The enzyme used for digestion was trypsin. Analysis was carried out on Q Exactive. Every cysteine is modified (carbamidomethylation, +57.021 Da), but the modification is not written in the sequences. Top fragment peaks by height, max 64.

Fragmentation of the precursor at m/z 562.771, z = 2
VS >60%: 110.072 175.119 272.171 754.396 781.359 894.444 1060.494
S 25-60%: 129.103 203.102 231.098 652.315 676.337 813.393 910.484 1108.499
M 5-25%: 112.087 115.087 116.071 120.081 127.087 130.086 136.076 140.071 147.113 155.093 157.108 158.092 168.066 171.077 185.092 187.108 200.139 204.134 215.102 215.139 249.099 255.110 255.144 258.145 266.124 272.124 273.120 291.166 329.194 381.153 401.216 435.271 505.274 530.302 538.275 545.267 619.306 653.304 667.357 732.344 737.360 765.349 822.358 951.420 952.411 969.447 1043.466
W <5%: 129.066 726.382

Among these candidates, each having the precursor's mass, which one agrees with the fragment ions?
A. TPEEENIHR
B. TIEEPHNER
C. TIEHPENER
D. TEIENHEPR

(D)
Matching the b and y ions to the spectrum gives 1 for A, 4 for B, 3 for C and 8 for D.

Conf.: very strong, 99%
Peak annotations: 175.12 is y1 | 272.17 is y2 | 401.22 is y3 | 538.28 is y4 | 652.32 is y5 | 781.36 is y6 | 894.44 is y7 | 231.10 is b2 | 157.11 is y1-18 | 158.09 is y1-17 | 255.14 is y2-17 | 203.10 is a2 | 381.15 is int(ENH) | 110.07 is imm H | 112.09 is imm R-17